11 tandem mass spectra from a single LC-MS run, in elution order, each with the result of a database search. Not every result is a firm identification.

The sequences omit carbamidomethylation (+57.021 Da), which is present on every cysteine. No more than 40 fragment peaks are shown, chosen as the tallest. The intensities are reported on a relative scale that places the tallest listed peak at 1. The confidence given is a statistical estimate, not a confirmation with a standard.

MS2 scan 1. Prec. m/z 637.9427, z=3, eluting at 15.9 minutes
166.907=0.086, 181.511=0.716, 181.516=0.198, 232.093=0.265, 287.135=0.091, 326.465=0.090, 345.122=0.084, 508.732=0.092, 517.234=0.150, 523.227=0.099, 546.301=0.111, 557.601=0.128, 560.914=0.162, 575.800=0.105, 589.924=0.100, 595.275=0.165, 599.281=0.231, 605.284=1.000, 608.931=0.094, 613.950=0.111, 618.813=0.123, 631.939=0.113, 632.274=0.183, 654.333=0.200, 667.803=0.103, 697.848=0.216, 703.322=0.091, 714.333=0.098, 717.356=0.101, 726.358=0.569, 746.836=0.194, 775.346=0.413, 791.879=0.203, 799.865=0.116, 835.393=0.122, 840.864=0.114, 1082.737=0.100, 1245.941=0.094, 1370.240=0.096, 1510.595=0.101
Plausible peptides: unidentified
Observed mass: 1910.806 Da

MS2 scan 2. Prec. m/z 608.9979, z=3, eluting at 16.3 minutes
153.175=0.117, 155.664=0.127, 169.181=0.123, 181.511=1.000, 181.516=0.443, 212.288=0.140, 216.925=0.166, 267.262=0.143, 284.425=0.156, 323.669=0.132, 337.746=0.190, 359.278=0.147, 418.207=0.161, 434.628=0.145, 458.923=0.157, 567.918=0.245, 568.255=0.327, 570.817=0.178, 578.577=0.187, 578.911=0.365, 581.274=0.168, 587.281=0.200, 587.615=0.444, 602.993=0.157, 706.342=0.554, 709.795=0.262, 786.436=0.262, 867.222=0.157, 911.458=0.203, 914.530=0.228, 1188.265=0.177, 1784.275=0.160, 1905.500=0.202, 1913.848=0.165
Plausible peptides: {"RNLATEPEKPKSPTEK": "60%"}
Observed mass: 1823.972 Da
Fragment matches: 786.436: y7, 914.530: y8, 570.817: y10^2, 911.458: b8, 602.993: parent-H2O^3

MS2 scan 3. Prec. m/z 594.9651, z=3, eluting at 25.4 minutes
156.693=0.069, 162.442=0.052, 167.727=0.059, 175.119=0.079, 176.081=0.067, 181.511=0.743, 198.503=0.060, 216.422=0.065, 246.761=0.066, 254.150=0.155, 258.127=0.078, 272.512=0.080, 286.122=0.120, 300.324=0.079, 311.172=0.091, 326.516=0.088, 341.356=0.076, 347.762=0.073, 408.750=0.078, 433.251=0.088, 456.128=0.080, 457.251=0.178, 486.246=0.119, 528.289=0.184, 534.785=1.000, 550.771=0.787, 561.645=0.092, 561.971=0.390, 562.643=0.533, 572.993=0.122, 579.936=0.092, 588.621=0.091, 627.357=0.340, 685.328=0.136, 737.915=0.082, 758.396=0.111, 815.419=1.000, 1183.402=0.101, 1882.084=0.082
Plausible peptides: not identified
Observed mass: 1781.873 Da

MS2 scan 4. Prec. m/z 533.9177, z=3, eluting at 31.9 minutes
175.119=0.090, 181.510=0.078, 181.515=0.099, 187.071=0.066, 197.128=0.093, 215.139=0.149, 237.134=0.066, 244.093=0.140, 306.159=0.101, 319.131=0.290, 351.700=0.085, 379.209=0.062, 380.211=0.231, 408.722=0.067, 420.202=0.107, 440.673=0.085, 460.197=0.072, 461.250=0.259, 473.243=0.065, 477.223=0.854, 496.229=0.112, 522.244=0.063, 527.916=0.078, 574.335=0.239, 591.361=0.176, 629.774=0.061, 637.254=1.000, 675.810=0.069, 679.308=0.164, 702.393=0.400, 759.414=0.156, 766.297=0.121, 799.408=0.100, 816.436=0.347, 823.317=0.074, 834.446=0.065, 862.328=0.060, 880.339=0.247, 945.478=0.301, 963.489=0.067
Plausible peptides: {"VAM(ox)FGDEMTNILDK": "60%"}
Observed mass: 1598.731 Da
Fragment matches: 834.446: y7, 963.489: y8, 477.223: y12^3, 522.244: b5, 816.436: y7-H2O, 408.722: y7-H2O^2, 945.478: y8-H2O, 473.243: y8-H2O^2, 527.916: parent-H2O^3

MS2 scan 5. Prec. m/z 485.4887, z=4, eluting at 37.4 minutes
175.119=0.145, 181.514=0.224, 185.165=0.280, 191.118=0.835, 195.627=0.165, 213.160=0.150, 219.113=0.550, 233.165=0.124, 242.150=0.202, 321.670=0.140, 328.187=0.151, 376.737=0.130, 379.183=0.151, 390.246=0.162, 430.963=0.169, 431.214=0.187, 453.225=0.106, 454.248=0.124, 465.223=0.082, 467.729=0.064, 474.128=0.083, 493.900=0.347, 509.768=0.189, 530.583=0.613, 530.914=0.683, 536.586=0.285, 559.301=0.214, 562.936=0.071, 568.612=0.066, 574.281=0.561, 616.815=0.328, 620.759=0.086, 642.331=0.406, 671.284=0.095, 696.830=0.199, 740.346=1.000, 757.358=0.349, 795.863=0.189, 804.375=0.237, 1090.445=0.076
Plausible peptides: no peptide assigned
Observed mass: 1937.926 Da

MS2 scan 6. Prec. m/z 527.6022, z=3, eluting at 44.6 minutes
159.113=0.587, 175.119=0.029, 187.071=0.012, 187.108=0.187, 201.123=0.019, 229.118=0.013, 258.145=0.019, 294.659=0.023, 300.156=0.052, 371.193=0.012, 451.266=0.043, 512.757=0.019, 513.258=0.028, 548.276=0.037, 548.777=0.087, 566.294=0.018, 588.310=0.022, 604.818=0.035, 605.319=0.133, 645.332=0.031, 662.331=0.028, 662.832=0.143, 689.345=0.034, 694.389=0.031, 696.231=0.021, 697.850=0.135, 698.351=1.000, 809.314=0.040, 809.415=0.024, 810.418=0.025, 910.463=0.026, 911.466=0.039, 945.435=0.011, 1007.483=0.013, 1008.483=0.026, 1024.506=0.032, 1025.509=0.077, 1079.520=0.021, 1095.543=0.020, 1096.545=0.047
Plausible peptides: not identified
Observed mass: 1579.785 Da

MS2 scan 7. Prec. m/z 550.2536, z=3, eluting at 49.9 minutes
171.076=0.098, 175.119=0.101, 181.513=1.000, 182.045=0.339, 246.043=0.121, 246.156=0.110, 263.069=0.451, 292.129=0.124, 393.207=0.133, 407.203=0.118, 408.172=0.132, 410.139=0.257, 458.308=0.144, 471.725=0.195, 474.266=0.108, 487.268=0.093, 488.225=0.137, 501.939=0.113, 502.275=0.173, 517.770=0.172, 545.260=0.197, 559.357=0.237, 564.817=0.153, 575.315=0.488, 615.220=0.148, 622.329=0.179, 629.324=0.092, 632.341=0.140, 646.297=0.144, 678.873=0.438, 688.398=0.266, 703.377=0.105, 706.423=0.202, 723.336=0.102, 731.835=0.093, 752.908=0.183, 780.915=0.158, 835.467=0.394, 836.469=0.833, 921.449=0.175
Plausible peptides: not identified
Observed mass: 1647.739 Da

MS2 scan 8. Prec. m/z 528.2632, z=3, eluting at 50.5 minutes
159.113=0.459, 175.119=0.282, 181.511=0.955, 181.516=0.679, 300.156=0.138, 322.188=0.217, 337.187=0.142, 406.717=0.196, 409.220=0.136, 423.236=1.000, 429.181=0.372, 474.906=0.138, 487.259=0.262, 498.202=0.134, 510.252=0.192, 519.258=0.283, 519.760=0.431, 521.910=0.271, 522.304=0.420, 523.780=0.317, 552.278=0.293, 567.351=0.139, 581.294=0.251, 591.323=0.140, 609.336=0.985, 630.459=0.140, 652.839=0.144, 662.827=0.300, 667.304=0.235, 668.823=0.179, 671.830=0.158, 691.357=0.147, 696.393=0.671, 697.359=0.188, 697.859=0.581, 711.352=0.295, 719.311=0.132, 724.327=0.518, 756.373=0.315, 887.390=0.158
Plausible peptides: {"(pyro)-QLKLTEYGDEFTR": "99%"}
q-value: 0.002
Protein's organism: Chlamydomonas reinhardtii
Observed mass: 1581.768 Da
Fragment matches: 175.119: y1, 423.236: y3, 552.278: y4, 667.304: y5, 724.327: y6, 887.390: y7, 567.351: b5, 696.393: b6

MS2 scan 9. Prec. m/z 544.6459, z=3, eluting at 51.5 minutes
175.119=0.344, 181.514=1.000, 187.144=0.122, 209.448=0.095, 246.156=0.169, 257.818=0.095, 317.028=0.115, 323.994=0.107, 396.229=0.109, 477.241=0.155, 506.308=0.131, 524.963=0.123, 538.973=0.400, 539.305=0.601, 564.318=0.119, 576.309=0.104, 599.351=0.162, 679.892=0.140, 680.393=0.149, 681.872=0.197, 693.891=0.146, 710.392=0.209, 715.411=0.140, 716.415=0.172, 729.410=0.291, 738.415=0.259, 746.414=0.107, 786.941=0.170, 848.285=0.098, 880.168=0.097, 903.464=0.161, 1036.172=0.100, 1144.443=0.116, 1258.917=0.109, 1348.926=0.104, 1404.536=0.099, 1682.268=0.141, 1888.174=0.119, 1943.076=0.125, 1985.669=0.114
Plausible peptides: {"RIESLIEREFLAR": "95%"}
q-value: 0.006
Protein's organism: Chlamydomonas reinhardtii
Observed mass: 1630.916 Da
Fragment matches: 175.119: y1, 246.156: y2, 506.308: y4, 396.229: y6^2, 681.872: y11^2, 738.415: y12^2, 599.351: b5, 693.891: b11^2, 729.410: b12^2, 903.464: y7-NH3, 538.973: parent-NH3^3, 539.305: parent-NH3^3 isotope

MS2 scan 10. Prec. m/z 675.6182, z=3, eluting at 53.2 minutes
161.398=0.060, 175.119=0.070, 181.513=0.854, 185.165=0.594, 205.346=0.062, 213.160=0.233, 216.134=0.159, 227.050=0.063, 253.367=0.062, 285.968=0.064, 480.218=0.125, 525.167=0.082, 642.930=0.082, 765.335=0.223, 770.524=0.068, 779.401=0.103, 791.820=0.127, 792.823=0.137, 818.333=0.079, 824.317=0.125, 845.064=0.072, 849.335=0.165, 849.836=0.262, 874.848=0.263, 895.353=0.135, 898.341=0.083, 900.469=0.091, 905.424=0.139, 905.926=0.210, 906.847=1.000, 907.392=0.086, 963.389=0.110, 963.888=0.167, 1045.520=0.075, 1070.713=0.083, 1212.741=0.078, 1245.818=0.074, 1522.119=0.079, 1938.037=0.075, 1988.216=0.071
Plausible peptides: none found
Observed mass: 2023.833 Da

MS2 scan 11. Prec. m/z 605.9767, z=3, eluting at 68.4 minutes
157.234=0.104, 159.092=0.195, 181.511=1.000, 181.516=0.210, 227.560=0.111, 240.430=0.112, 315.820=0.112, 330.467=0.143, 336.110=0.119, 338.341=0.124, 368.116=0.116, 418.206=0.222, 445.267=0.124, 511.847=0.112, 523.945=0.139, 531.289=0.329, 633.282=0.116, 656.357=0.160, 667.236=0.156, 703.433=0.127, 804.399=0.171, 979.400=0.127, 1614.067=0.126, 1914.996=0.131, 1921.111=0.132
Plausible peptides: {"KLYNAFFQSWLAGDR": "60%"}
Observed mass: 1814.908 Da
Fragment matches: 418.206: y4, 531.289: y5, 804.399: y7, 159.092: W immonium

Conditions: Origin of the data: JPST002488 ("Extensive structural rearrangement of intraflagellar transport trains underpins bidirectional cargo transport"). Sample: Chlamydomonas reinhardtii. Digestion protease: trypsin. Source instrument: Orbitrap Eclipse.